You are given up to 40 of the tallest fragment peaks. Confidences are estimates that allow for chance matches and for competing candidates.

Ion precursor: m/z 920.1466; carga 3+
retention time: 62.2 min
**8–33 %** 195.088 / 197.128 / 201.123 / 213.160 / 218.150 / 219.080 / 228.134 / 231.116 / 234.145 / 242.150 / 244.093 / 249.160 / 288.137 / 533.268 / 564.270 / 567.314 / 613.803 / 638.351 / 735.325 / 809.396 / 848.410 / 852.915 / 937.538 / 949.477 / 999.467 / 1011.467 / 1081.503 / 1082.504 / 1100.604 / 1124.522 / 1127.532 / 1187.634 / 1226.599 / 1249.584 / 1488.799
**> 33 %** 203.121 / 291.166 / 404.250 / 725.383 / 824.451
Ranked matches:
1. VMGTDQLAIGHFSTLSYIVSAYIGSK | 99%
Chemical formula: C125H196N30O38S
Monoisotopic mass: 2757.4048 Da
Error: +4.8 ppm
Matched intensity: 62%
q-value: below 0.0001
Protein: Ascorbate-specific PTS system EIIC component (VSAL_II0824, B6ES92)
Location: 174-199
Species: Aliivibrio salmonicida
Precursor neutral mass: 2757.418 Da
Order not fixed by the main ion series: V1-M2, T4-F12, S13-L15, S25-K26
Fragment ions:
ion	m/z
y2	234.15
y3	291.17
y4	404.25
y5	567.31
y6	638.35
y7	725.38
y8	824.45
y9	937.54
y10	1100.60
y11	1187.63
y14	1488.80
b2	231.12
b3	288.14
a2	203.12
int(GH)	195.09
int(LS)	201.12
int(IV)	213.16
int(QL)	242.15
int(DQ)	244.09

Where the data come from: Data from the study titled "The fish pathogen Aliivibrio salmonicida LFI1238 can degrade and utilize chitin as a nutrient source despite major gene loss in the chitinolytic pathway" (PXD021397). In terms of species, the sample is from Aliivibrio salmonicida LFI1238. The sample: strain: LFI1238; medium: minimal medium with 1% beta-chitin as sole carbon source; time: mid-exponential phase. The peptides result from digestion with trypsin. Data were collected with HCD fragmentation on Q Exactive.